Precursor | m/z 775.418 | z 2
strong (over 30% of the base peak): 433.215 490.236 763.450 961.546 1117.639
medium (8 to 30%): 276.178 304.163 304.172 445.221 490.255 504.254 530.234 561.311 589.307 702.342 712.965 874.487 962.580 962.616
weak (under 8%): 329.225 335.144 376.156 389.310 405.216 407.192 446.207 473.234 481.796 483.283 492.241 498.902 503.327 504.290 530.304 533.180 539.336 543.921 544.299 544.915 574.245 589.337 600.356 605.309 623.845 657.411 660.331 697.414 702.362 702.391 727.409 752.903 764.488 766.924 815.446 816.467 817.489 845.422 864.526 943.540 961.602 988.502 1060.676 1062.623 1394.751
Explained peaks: 276.178: a2, 304.163: b2, 376.156: internal PYD, 405.216: a3, 433.215: b3, 490.236: b4, 503.327: y4, 504.254: internal PYDK, 561.311: a5, 589.307: b5, 623.845: y11²⁺, 702.362: b12²⁺, 763.450: y6, 766.924: p-NH3²⁺, 943.540: y8-H2O, 961.546: y8, 1117.639: y10
Proposed peptide: (cam)-VFEGVPTPYDKIK
Certainty: likely
Measured neutral mass: 1548.821 Da

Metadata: The sample was prepared from Arabidopsis thaliana. Seedling proteins extracted in sucrose/Tris buffer, anti-GFP magnetic bead immunoprecipitation, DTT reduction, iodoacetamide alkylation, trypsin digestion; Easy-nLC 1200 coupled to timsTOF Pro LC-MS/MS. Recorded for this sample: material: seedlings; time: 10 days; extract: anti-GFP immunoprecipitation. Enzymatic digestion was performed using trypsin. Instrument: timsTOF Pro (fragmentation by CID).